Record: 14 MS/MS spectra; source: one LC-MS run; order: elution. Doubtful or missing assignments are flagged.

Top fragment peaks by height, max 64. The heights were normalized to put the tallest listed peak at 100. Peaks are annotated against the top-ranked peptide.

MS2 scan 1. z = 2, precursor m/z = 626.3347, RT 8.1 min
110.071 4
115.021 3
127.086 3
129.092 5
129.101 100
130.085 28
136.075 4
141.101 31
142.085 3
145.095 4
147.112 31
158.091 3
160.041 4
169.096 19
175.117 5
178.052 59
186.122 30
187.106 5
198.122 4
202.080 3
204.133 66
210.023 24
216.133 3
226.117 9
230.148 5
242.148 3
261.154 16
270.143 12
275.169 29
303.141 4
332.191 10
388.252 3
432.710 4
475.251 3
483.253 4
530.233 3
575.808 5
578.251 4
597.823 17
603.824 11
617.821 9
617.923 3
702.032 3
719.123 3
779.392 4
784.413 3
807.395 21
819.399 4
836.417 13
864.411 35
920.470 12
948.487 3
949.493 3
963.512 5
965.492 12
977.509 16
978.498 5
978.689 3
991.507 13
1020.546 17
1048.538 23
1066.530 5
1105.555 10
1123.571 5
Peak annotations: 147.112 [y1] | 204.133 [y2] | 275.169 [y3] | 388.252 [y4] | 965.492 [y8] | 483.253 [y8++] | 575.808 [y9++] | 864.411 [b6] | 432.710 [b6++] | 977.509 [b7] | 1048.538 [b8] | 1105.555 [b9] | 129.101 [y1-H2O] | 130.085 [y1-NH3] | 186.122 [y2-H2O] | 187.106 [y2-NH3] | 784.413 [y7-H2O] | 270.143 [b2-NH3] | 836.417 [a6] | 617.821 [precursor-NH3++] | 242.148 [internal-IAG] | 578.251 [internal-YREE] | 136.075 [immonium Y]
Top candidate: TK(+57.02)YREEIAGK
P(correct): 60%
Alternatives: (+57.02)-TKYREEIAGK 15%
These differ only in where the modification sits.

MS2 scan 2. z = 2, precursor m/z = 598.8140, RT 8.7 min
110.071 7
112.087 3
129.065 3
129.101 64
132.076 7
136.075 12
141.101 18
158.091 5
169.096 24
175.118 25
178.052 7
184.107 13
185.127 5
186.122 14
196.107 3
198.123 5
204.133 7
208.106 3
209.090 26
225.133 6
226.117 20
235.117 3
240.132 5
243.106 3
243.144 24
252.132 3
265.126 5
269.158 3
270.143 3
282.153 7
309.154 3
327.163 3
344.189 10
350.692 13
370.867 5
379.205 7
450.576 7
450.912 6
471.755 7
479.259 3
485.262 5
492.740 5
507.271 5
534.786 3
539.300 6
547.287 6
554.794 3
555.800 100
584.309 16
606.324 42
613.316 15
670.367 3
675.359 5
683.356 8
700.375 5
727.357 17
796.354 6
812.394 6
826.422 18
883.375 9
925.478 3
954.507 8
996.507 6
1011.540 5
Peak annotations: 175.118 [y1] | 379.205 [y3] | 613.316 [y5] | 727.357 [y6] | 826.422 [y7] | 243.106 [b2] | 584.309 [b5] | 158.091 [y1-NH3] | 110.071 [immonium H] | 112.087 [immonium R-NH3]
Top candidate: (+57.02)-GQKVNPHGFR
P(correct): 65%
Alternatives: GQK(+57.02)VNPHGFR 5%
These differ only in where the modification sits.

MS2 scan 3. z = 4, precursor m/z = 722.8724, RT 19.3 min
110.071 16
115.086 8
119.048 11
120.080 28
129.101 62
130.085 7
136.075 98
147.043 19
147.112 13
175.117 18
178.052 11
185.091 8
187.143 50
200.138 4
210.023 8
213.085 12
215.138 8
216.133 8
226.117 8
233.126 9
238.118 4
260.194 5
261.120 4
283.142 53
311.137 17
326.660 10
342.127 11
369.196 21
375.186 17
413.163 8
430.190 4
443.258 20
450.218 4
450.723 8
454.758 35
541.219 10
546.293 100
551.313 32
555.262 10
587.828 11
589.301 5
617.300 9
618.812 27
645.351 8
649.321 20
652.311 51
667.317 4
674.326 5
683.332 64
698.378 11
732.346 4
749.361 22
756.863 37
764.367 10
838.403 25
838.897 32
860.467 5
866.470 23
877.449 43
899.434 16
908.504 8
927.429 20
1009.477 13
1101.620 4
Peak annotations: 147.112 [y1] | 443.258 [y4] | 698.378 [y7] | 866.470 [y9] | 589.301 [y19+++] | 213.085 [b2] | 342.127 [b3] | 413.163 [b4] | 541.219 [b5] | 129.101 [y1-H2O] | 130.085 [y1-NH3] | 200.138 [y2-H2O] | 185.091 [a2]
Top candidate: PDEAQPLTAAKPESASASAAKPAPSAPQAK as its M+1 isotope
P(correct): 85%
Alternatives: DPEAQPLTAAKPESASASAAKPAPSAPQAK as its M+1 isotope 5%
Two adjacent residues could be the other way round.
Modified residues: none
Calculated mass: 2886.4723 Da

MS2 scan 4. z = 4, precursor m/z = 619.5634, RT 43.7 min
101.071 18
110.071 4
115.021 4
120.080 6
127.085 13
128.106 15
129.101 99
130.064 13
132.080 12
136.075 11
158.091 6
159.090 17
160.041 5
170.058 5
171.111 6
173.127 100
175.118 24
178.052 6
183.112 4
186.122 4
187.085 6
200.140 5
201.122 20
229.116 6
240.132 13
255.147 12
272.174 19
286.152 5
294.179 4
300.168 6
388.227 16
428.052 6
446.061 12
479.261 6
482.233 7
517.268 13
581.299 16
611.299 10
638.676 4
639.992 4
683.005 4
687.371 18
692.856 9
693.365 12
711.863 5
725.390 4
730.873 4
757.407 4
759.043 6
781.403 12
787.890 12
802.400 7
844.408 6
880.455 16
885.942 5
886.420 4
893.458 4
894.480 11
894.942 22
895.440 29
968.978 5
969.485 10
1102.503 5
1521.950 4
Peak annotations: 175.118 [y1] | 388.227 [y3] | 517.268 [y4] | 687.371 [y6] | 802.400 [y7] | 844.408 [y15++] | 894.942 [y16++] | 201.122 [b2] | 158.091 [y1-NH3] | 885.942 [y16-H2O++] | 886.420 [y16-NH3++] | 183.112 [b2-H2O] | 173.127 [a2] | 895.440 [y16++ 13C]
Top candidate: TVLDEKTNNTARSELDAVENVR as its M+1 isotope
P(correct): 75%
Alternatives: TVLDEKTNN(+0.98)TARSELDAVENVR 10%
Either deamidation, or the instrument picked a heavier isotope.

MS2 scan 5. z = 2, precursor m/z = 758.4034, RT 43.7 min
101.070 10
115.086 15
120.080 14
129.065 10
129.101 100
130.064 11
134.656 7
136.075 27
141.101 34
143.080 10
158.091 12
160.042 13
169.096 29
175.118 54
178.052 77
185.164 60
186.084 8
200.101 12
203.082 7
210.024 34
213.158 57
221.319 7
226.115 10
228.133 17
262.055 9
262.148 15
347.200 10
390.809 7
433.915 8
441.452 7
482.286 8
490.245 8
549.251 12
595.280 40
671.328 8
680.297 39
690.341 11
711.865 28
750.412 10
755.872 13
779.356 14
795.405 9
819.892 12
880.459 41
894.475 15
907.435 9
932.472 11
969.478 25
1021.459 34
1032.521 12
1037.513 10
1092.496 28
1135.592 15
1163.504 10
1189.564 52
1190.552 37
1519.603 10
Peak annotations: 175.118 [y1] | 347.200 [y3] | 549.251 [y5] | 680.297 [y6] | 779.356 [y7] | 907.435 [y8] | 1021.459 [y10] | 1092.496 [y11] | 1189.564 [y12] | 595.280 [y12++] | 213.158 [b2] | 158.091 [y1-NH3] | 185.164 [a2] | 186.084 [internal-AGG] | 226.115 [internal-PAG] | 101.070 [immonium Q]
Top candidate: VIIPAGGQVMSDTAR as its M+1 isotope
P(correct): 99%
Modified residues: none
Calculated mass: 1513.7923 Da

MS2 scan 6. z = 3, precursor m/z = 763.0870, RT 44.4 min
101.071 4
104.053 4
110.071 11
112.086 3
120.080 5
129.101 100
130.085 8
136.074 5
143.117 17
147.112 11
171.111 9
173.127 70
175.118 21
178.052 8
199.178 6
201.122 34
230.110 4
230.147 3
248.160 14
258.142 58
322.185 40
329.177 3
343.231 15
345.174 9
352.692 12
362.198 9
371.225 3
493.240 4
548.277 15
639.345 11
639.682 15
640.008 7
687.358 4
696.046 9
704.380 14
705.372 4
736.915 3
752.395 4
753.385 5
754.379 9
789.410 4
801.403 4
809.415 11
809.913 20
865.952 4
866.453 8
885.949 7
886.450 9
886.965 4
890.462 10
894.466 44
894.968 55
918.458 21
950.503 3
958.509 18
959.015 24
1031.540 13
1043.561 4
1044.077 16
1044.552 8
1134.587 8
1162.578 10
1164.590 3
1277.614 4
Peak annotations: 175.118 [y1] | 322.185 [y2] | 548.277 [y4] | 704.380 [y5] | 352.692 [y5++] | 752.395 [y12++] | 809.415 [y13++] | 865.952 [y14++] | 894.466 [y15++] | 958.509 [y16++] | 1043.561 [y18++] | 696.046 [y18+++] | 201.122 [b2] | 258.142 [b3] | 371.225 [b4] | 687.358 [y5-NH3] | 885.949 [y15-NH3++] | 173.127 [a2] | 230.147 [a3] | 343.231 [a4] | 143.117 [internal-LG-CO] | 171.111 [internal-LG] | 230.110 [internal-TQ] | 329.177 [internal-INT] | 101.071 [immonium Q] | 112.086 [immonium R-NH3] | 120.080 [immonium F] | 809.913 [y13++ 13C] | 866.453 [y14++ 13C] | 886.450 [y15-NH3++ 13C] | 894.968 [y15++ 13C] | 959.015 [y16++ 13C]
Top candidate: SLGLKGINTQVVKEDRPEFR as its M+1 isotope
P(correct): 99%
Modified residues: none
Calculated mass: 2285.2492 Da

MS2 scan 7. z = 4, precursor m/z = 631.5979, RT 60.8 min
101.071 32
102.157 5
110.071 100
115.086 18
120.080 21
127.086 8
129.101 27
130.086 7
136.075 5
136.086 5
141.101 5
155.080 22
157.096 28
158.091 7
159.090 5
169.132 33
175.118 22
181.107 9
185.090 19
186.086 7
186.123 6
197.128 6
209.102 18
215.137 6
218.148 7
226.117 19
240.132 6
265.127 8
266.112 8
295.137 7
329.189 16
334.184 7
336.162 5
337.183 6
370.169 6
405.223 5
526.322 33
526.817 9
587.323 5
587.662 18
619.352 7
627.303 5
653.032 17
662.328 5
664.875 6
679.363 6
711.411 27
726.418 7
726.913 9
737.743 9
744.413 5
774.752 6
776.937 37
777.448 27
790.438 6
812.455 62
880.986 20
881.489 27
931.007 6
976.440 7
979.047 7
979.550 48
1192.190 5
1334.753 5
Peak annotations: 175.118 [y1] | 711.411 [y7] | 526.322 [y10++] | 619.352 [y12++] | 726.418 [y14++] | 776.937 [y15++] | 812.455 [y16++] | 880.986 [y17++] | 587.662 [y17+++] | 979.047 [y19++] | 653.032 [y19+++] | 185.090 [b2] | 370.169 [b4] | 158.091 [y1-NH3] | 295.137 [b3-H2O] | 157.096 [a2] | 127.086 [internal-GP-CO] | 155.080 [internal-GP] | 169.132 [internal-PV-CO] | 181.107 [internal-HA-CO] | 186.086 [internal-QG] | 197.128 [internal-PV] | 209.102 [internal-HA] | 215.137 [internal-TL] | 226.117 [internal-PQ] | 334.184 [internal-PVH] | 405.223 [internal-PVHA] | 101.071 [immonium Q] | 110.071 [immonium H] | 726.913 [y14++ 13C] | 881.489 [y17++ 13C] | 979.550 [y19++ 13C]
Top candidate: SPQGPVPVHATTLADLARPPATGLR as its M+1 isotope
P(correct): 90%
Modified residues: none
Calculated mass: 2521.3765 Da

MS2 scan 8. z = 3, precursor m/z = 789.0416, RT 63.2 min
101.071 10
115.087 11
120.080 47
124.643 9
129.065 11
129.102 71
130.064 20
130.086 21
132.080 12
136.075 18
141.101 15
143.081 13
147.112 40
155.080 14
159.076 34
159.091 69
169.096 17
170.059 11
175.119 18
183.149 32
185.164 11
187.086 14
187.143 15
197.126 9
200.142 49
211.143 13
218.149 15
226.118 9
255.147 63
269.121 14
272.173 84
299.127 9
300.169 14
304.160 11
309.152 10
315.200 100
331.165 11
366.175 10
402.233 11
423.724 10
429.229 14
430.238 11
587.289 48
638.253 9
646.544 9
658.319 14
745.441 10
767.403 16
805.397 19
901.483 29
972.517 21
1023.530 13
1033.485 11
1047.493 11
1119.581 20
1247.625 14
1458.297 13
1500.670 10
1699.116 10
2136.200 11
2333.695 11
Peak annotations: 147.112 [y1] | 218.149 [y2] | 315.200 [y3] | 901.483 [y8] | 972.517 [y9] | 1119.581 [y10] | 300.169 [b2] | 129.102 [y1-H2O] | 130.086 [y1-NH3] | 272.173 [a2] | 587.289 [internal-PFRAD] | 101.071 [immonium Q] | 120.080 [immonium F] | 159.091 [immonium W]
Top candidate: WLTDQQC(+57.02)ANGAFAPFRADPAK as its M+1 isotope
P(correct): 85%
Modified residues: carbamidomethylation on C7
Calculated mass: 2363.1117 Da

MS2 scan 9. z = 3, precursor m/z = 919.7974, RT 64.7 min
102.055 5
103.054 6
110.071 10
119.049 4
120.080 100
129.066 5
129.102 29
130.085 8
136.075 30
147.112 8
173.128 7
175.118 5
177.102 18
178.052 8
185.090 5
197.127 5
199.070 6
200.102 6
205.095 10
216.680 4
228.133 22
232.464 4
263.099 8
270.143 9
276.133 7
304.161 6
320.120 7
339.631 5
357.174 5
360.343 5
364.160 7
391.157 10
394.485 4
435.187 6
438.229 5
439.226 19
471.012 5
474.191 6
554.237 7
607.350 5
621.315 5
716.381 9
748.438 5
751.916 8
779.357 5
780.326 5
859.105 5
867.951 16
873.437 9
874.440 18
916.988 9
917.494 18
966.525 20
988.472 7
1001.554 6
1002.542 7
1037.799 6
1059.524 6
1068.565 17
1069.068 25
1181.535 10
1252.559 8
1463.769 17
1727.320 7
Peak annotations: 147.112 [y1] | 1001.554 [y9] | 1463.769 [y13] | 916.988 [y17++] | 966.525 [y18++] | 1068.565 [y20++] | 129.066 [b2] | 276.133 [b3] | 391.157 [b4] | 129.102 [y1-H2O] | 130.085 [y1-NH3] | 474.191 [b5-H2O] | 304.161 [internal-GFV] | 320.120 [internal-GFD] | 364.160 [internal-PEH] | 435.187 [internal-TEGF] | 102.055 [immonium E] | 110.071 [immonium H] | 120.080 [immonium F] | 917.494 [y17++ 13C] | 1069.068 [y20++ 13C]
Top candidate: AGFDTEGFVVAQAPEHVVENEKALAK as its M+1 isotope
P(correct): 90%
Modified residues: none
Calculated mass: 2755.3817 Da

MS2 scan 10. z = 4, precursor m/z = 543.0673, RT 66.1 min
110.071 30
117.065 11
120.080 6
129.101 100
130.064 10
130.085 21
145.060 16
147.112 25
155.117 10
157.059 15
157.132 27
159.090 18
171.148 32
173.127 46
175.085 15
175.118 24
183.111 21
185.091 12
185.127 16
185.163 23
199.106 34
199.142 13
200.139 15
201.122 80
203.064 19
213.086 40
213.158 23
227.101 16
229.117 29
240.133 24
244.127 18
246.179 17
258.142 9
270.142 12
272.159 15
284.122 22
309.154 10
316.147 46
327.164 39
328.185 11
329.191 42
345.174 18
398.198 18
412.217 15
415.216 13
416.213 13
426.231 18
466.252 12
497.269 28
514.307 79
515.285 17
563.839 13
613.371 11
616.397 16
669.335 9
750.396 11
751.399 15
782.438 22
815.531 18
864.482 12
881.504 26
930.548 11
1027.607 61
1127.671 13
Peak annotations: 147.112 [y1] | 246.179 [y2] | 616.397 [y5] | 815.531 [y7] | 930.548 [y8] | 1027.607 [y9] | 514.307 [y9++] | 563.839 [y10++] | 613.371 [y11++] | 145.060 [b2] | 244.127 [b3] | 345.174 [b4] | 515.285 [b6] | 129.101 [y1-H2O] | 130.085 [y1-NH3] | 327.164 [b4-H2O] | 426.231 [b5-H2O] | 497.269 [b6-H2O] | 117.065 [a2] | 240.133 [internal-GVT-H2O] | 258.142 [internal-GVT] | 272.159 [internal-TVA] | 284.122 [internal-PDA] | 316.147 [internal-ISD] | 328.185 [internal-DIV] | 412.217 [internal-PDAK] | 415.216 [internal-SDIV]
Top candidate: SGVTVAISDIVVPDAKKEIVK as its M+1 isotope
P(correct): 99%
Modified residues: none
Calculated mass: 2167.2464 Da

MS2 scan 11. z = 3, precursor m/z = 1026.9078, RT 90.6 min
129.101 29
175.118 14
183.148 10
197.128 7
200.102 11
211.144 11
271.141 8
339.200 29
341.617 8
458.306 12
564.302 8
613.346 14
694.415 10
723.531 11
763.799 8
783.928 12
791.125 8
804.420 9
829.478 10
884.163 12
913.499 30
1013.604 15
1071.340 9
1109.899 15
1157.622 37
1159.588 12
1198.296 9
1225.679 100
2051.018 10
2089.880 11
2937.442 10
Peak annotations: 175.118 [y1] | 458.306 [y4] | 829.478 [y8] | 1013.604 [y10] | 1225.679 [y12] | 613.346 [y12++] | 913.499 [b9] | 1157.622 [b11] | 783.928 [b15++] | 183.148 [internal-PI-CO] | 200.102 [internal-AQ] | 211.144 [internal-PI] | 339.200 [internal-PIQ]
Top candidate: KLAQNGVTTPFPIQAATIPDALAGKDILGR as its M+2 isotope
P(correct): 90%
Modified residues: none
Calculated mass: 3075.7081 Da

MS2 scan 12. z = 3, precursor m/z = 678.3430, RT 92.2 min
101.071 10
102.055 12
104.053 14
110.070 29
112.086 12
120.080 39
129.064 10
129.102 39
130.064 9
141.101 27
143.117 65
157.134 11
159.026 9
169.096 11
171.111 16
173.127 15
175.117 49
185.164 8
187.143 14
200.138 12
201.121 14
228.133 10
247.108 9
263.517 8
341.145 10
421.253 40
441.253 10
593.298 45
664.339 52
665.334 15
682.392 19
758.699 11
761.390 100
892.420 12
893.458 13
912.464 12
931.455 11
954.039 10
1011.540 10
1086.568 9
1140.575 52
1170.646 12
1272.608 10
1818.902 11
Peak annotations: 175.117 [y1] | 421.253 [y3] | 593.298 [y5] | 664.339 [y6] | 761.390 [y7] | 892.420 [y8] | 931.455 [y16++] | 171.111 [b2] | 912.464 [b8] | 1011.540 [b9] | 1140.575 [b10] | 143.117 [a2] | 101.071 [internal-AG-CO] | 129.064 [internal-AG] | 141.101 [internal-PA-CO] | 169.096 [internal-PA] | 341.145 [internal-PAGD] | 102.055 [immonium E] | 104.053 [immonium M] | 112.086 [immonium R-NH3] | 120.080 [immonium F]
Top candidate: GLDEVLREVEMPAGDFVR as its M+1 isotope
P(correct): 99%
Modified residues: none
Calculated mass: 2031.0095 Da

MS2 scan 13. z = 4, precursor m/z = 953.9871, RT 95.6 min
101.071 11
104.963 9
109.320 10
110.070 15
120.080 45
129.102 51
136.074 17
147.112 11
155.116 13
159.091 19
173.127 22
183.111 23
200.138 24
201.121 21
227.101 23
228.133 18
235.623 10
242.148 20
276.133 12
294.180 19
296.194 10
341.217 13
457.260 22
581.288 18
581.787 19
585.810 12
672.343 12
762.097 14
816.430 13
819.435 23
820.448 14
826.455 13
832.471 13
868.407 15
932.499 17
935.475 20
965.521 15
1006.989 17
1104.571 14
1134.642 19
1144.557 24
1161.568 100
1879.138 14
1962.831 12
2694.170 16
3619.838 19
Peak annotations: 147.112 [y1] | 294.180 [y2] | 820.448 [y7] | 935.475 [y8] | 1161.568 [y10] | 581.288 [y10++] | 965.521 [y26+++] | 201.121 [b2] | 1144.557 [b11] | 1104.571 [b20++] | 129.102 [y1-H2O] | 183.111 [b2-H2O] | 173.127 [a2] | 227.101 [internal-EP] | 242.148 [internal-QL] | 276.133 [internal-FQ] | 341.217 [internal-QLV] | 101.071 [immonium Q] | 120.080 [immonium F] | 136.074 [immonium Y] | 159.091 [immonium W] | 581.787 [y10++ 13C]
Top candidate: VTWTADGKGVEPGYFQKFPVSIGALPEDADQLVFK as its M+3 isotope
P(correct): 85%
Alternatives: VTWTADGKGVEPGYFQ(+0.98)KFPVSIGALPEDADQLVFK as its M+2 isotope 5%
Either deamidation, or the instrument picked a heavier isotope.
Modified residues: none
Calculated mass: 3808.9352 Da

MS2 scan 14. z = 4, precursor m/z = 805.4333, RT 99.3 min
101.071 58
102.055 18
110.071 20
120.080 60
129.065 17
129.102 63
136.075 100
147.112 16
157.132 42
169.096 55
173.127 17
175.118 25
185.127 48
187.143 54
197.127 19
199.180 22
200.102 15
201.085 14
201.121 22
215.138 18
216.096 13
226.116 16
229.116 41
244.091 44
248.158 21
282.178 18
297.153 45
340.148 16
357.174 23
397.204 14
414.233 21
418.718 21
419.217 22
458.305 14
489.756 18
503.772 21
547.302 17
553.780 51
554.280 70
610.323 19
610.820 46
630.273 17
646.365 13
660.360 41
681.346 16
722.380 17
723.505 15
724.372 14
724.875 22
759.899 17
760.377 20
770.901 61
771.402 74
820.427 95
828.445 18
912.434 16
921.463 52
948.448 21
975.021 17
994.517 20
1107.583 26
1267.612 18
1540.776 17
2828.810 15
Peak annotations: 147.112 [y1] | 248.158 [y2] | 681.346 [y6] | 994.517 [y9] | 1107.583 [y10] | 722.380 [y13++] | 1540.776 [y14] | 770.901 [y14++] | 185.127 [b2] | 630.273 [b6] | 1267.612 [b12] | 129.102 [y1-H2O] | 157.132 [a2] | 282.178 [internal-PAI] | 297.153 [internal-PQA] | 357.174 [internal-LDQ] | 397.204 [internal-DPAI] | 646.365 [internal-PQAHLV] | 101.071 [immonium Q] | 102.055 [immonium E] | 110.071 [immonium H] | 136.075 [immonium Y] | 771.402 [y14++ 13C]
Top candidate: ALSENDPAILDQLLALPQAHLVVDGYNVTK as its M+1 isotope
P(correct): 90%
Modified residues: none
Calculated mass: 3216.7030 Da

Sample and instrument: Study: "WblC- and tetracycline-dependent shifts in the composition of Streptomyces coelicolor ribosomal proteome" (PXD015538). Taxon: Streptomyces coelicolor A3(2). The study tests whether the antibiotic-responsive transcription factor WblC (WhiB7) changes the protein composition of ribosomes during tetracycline stress in Streptomyces coelicolor. 70S ribosome fractions from untreated wild type, tetracycline-treated wild type and tetracycline-treated ΔwblC cells were compared by label-free quantitative proteomics. The sample: strain: A3(2); material: 70S ribosome fraction; genotype: wild type; treatment: untreated. Proteolysis: trypsin. The instrument was Q Exactive, and the fragmentation method was HCD.